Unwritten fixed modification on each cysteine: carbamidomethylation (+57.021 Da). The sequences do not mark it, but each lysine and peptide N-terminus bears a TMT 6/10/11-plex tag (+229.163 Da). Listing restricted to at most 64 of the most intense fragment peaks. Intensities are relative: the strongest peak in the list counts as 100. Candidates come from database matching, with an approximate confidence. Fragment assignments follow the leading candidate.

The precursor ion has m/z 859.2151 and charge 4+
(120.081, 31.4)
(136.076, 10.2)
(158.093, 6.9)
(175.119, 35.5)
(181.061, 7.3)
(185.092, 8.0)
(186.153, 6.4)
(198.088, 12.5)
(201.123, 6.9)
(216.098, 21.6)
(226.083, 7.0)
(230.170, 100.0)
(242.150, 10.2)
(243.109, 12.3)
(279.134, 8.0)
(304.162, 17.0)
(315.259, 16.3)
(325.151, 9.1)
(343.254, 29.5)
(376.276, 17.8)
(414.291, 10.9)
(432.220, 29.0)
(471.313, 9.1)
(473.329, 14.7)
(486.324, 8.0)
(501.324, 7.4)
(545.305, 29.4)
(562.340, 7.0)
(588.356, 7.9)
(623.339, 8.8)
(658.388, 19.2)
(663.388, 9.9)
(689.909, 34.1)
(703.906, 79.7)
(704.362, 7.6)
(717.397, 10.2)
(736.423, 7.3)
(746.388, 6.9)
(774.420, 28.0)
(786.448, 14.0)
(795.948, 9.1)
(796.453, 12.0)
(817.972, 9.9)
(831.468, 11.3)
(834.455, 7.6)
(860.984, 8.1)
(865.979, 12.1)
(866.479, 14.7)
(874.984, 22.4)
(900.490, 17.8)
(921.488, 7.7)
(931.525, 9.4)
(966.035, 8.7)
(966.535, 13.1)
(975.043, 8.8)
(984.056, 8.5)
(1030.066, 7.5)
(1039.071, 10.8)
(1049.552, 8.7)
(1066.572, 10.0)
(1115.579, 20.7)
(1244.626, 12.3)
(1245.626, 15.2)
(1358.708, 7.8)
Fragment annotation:
ion	m/z
y1	175.119
y2	304.162
y3	432.220
y4	545.305
y5	658.388
y6	786.448
y7	900.490
y9	1115.579
y10	1244.626
b1	343.254
b2	414.291
b3	501.324
b4	588.356
b5	717.397
b6	774.420
b7	921.488
b8	1049.552
b9++	703.906
b11++	795.948
b12++	831.468
b13++	874.984
b14++	931.525
b15++	975.043
b16++	1039.071
y1-NH3	158.093
b13-H2O++	865.979
b15-H2O++	966.035
b15-NH3++	966.535
b16-H2O++	1030.066
a1	315.259
a3	473.329
internal-PS	185.092
internal-SQ-H2O	198.088
internal-SL	201.123
internal-SQ	216.098
internal-QL	242.150
internal-QN	243.109
internal-QK	486.324
imm(F)	120.081
tag ion	230.170
b11++ iso1	796.453
b13-H2O++ iso1	866.479
y10 iso1	1245.626
Candidate sequences:
1. LASSEGFQKPSASLSQLESQNQLLQER, probability 99%
Mods: only the fixed ones
Formula: C142[13C]8H247N39[15N]2O50
Calculated mass: 3432.8255 Da
Explained intensity: 79%
Bonds covered: 24 of 26
Protein: Cingulin (Cgn, P59242)
Protein's organism: Mus musculus
Residues whose order the peaks leave open: P10-S11, S19-Q20

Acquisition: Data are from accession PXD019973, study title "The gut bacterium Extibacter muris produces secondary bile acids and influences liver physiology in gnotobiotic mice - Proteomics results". The sample derives from Mus musculus. Digestion protease: trypsin. Note that the instrument was Q Exactive HF.